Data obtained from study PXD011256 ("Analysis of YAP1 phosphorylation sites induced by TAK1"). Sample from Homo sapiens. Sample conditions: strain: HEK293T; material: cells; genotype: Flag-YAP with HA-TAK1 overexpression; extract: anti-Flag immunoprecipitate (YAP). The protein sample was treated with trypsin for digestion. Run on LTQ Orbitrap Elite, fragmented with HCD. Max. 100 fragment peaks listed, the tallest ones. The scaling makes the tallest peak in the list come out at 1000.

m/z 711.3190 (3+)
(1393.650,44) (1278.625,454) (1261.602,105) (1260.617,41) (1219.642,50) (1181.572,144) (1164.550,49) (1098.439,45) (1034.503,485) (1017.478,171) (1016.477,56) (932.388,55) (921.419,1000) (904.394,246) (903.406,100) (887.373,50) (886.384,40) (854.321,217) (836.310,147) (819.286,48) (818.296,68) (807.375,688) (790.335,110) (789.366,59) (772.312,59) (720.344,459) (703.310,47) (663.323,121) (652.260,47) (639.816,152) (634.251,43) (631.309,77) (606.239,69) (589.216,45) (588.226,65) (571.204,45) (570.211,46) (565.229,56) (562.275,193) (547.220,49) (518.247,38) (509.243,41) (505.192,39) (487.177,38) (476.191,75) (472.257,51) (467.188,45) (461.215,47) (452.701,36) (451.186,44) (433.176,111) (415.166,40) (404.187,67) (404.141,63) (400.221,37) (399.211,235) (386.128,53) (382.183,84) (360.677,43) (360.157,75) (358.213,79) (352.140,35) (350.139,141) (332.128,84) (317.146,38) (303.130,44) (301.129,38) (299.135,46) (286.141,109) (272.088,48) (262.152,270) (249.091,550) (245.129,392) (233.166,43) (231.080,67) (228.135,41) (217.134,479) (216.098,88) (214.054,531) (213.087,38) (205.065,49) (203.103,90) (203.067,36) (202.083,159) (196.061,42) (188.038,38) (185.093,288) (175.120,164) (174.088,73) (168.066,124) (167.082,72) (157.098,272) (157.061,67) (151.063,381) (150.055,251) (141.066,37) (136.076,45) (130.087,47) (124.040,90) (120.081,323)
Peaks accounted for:
* 175.120 = y1+
* 262.152 = y2+
* 399.211 = y3+
* 562.275 = y4+
* 663.323 = y5+
* 720.344 = y6+
* 360.677 = y6++
* 807.375 = y7+
* 404.187 = y7++
* 921.419 = y8+
* 461.215 = y8++
* 1034.503 = y9+
* 1181.572 = y10+
* 1278.625 = y11+
* 639.816 = y11++
* 1393.650 = y12+
* 249.091 = b2+
* 350.139 = b3+
* 451.186 = b4+
* 565.229 = b5+
* 652.260 = b6+
* 854.321 = b8+
* 1098.439 = b10+
* 382.183 = y3-NH3+
* 703.310 = y6-NH3+
* 789.366 = y7-H2O+
* 903.406 = y8-H2O+
* 904.394 = y8-NH3+
* 452.701 = y8-NH3++
* 1017.478 = y9-NH3+
* 509.243 = y9-NH3++
* 1164.550 = y10-NH3+
* 1260.617 = y11-H2O+
* 1261.602 = y11-NH3+
* 631.309 = y11-NH3++
* 185.093 = b2-CH4SO+
* 231.080 = b2-H2O+
* 286.141 = b3-CH4SO+
* 332.128 = b3-H2O+
* 433.176 = b4-H2O+
* 547.220 = b5-H2O+
* 634.251 = b6-H2O+
* 836.310 = b8-H2O+
* 887.373 = b9-CH4SO+
* 174.088 = internal-NS-CO
* 202.083 = internal-NS
* 203.067 = internal-SD
* 203.103 = internal-TT
* 213.087 = internal-DP
* 216.098 = internal-TN
* 217.134 = internal-PF-CO
* 228.135 = internal-LN
* 245.129 = internal-PF
* 299.135 = internal-TTN-H2O
* 301.129 = internal-YH
* 303.130 = internal-TNS
* 317.146 = internal-TTN
* 358.213 = internal-PFL
* 360.157 = internal-DPF
* 404.141 = internal-NSSD
* 472.257 = internal-PFLN
* 120.081 = immonium F
* 136.076 = immonium Y
Best match: TM[Oxidation]TTNSSDPFLNSGTYHSR (confidence 0.99)
Elemental formula: C88H134N26O34S; Calculated monoisotopic mass: 2130.9276 Da; Precursor error: +3.5 ppm; Intensity explained: 75%; Bond coverage: 17 of 18; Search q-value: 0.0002; Source protein: Transcriptional coactivator YAP1 (YAP1, P46937); Organism: Homo sapiens